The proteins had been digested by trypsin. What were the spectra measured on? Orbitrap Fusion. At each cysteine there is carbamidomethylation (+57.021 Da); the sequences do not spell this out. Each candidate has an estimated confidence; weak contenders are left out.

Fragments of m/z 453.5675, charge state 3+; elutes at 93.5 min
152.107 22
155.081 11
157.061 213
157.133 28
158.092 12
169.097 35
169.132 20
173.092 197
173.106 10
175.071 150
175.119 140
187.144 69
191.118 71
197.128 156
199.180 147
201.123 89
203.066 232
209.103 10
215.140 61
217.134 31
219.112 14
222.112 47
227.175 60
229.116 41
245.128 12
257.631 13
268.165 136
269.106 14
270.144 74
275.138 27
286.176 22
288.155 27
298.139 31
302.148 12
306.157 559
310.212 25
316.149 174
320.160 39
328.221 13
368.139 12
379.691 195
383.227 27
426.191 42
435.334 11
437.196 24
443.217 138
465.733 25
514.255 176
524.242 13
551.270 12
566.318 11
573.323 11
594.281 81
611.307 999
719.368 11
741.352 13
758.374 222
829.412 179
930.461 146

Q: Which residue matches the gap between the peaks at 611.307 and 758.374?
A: Subtraction gives 147.067, which matches the residue mass of phenylalanine (F) (147.068).

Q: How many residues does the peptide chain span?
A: Number of residues: 12.

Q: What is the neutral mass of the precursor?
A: Mass (neutral) 1357.681 Da, computed as (m/z − 1.00728) × 3.

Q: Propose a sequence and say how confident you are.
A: SDLLTAFPAHMR [0.99]

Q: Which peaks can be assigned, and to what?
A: 155.081 internal TA-H2O | 158.092 y1-NH3+ | 169.097 internal PA | 173.092 internal TA | 175.071 a2+ | 175.119 y1+ | 187.144 internal LT-CO | 191.118 internal AF-CO | 197.128 internal LT-H2O | 199.180 internal LL-CO | 201.123 internal DL-CO | 203.066 b2+ | 209.103 internal AH | 215.140 internal LT | 217.134 internal FP-CO | 219.112 internal AF | 222.112 y3++ | 227.175 internal LL | 229.116 internal DL | 245.128 internal FP | 257.631 y4++ | 268.165 internal LTA-H2O | 269.106 internal HM | 286.176 internal LTA | 288.155 a3+ | 298.139 b3-H2O+ | 302.148 internal TAF-H2O | 306.157 y2+ | 310.212 internal LLT-H2O | 316.149 b3+ | 320.160 internal TAF | 328.221 internal LLT | 379.691 y6++ | 426.191 y3-NH3+ | 437.196 internal PAHM | 443.217 y3+ | 465.733 y8++ | 514.255 y4+ | 594.281 y5-NH3+ | 611.307 y5+ | 741.352 y6-NH3+ | 758.374 y6+ | 829.412 y7+ | 930.461 y8+